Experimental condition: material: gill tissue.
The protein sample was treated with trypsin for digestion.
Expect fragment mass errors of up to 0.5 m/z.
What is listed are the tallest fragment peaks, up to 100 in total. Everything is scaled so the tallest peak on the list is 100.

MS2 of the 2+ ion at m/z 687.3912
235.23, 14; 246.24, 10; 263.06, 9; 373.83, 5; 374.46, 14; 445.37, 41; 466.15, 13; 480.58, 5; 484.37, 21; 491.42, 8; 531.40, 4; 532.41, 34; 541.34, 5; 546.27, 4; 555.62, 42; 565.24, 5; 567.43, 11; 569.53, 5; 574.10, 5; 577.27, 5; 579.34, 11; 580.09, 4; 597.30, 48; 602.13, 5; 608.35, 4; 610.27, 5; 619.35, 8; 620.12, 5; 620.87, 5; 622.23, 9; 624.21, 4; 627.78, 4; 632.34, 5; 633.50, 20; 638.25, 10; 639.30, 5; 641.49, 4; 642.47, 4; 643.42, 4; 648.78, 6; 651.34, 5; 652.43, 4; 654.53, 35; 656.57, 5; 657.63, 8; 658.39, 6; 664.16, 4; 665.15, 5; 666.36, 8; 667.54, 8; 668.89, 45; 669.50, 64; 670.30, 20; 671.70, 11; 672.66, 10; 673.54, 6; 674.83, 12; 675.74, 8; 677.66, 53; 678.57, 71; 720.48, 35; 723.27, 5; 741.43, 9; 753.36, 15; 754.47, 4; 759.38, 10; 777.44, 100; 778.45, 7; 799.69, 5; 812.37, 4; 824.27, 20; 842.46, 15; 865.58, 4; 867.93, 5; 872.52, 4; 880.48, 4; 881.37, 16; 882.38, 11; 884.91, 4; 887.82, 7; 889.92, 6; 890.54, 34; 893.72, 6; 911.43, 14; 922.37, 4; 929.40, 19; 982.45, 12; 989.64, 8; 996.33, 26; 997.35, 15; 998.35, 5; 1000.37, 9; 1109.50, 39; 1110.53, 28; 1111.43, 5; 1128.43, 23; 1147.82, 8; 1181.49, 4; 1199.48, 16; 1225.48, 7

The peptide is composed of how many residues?
Residue count: 14.

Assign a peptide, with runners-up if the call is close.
{"LISAVLGSTSAQAR": "firm"}

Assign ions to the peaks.
y2 at 246.24 | y3 at 374.46 | y4 at 445.37 | y5 at 532.41 | y6 at 633.50 | y7 at 720.48 | y8 at 777.44 | y9 at 890.54 | y10 at 989.64 | b5 at 484.37 | b6 at 597.30 | b7 at 654.53 | b8 at 741.43 | b9 at 842.46 | b10 at 929.40 | y8-18 at 759.38 | y9-18 at 872.52 | b5-18 at 466.15 | b6-18 at 579.34 | b10-18 at 911.43 | a6 at 569.53 | precursor-18^2 at 678.57 | y8 M+1 at 778.45

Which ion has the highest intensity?
Ion y8 is the peak at m/z 777.44: the last 8 residues (GSTSAQAR), charge 1+.

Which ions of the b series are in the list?
b5, b6, b7, b8, b9 and b10.

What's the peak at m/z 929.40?
The ion at m/z 929.40 is b10, corresponding to the first 10 residues (LISAVLGSTS), charge 1+.

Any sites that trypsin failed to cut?
Zero.